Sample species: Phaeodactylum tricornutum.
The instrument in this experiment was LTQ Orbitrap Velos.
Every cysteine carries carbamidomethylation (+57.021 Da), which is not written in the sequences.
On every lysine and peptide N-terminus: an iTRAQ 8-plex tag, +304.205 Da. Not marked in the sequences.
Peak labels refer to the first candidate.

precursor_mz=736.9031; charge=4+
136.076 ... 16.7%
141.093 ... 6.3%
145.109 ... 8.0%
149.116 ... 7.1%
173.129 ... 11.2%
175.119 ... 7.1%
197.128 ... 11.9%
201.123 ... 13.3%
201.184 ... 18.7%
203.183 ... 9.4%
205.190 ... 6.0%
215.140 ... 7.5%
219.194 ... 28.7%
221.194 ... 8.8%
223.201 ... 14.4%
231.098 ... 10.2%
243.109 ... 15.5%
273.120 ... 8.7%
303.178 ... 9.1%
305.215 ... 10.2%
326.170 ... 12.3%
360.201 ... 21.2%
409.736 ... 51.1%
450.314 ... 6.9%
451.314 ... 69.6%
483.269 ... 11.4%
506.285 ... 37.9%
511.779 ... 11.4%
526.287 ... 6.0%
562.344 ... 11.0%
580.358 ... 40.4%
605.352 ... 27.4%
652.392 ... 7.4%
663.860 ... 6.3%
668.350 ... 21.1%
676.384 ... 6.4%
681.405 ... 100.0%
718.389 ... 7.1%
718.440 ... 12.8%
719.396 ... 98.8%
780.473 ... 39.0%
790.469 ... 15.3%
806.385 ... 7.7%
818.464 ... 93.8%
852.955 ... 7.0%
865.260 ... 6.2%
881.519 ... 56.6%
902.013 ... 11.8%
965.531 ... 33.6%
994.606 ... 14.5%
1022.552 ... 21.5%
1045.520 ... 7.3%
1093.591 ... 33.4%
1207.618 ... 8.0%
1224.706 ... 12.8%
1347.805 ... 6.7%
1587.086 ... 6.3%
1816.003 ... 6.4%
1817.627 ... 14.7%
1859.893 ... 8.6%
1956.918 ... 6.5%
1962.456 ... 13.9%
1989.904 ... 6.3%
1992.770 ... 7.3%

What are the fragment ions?
y1: 451.314
y2: 580.358
y3: 681.405
y4: 780.473
y5: 881.519
y6: 994.606
b2: 506.285
b3: 605.352
b4: 719.396
b5: 818.464
b6: 965.531
b7: 1022.552
b8: 1093.591
y2-H2O: 562.344
a5: 790.469
internal TV-CO: 173.129
internal IT-H2O: 197.128
internal TV: 201.123
internal IT: 215.140
internal TE: 231.098
internal NQ: 243.109
internal QSG: 273.120
tag ion: 305.215

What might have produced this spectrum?
SNVNVFGANQSGQITEITVTEK
Reliability: very high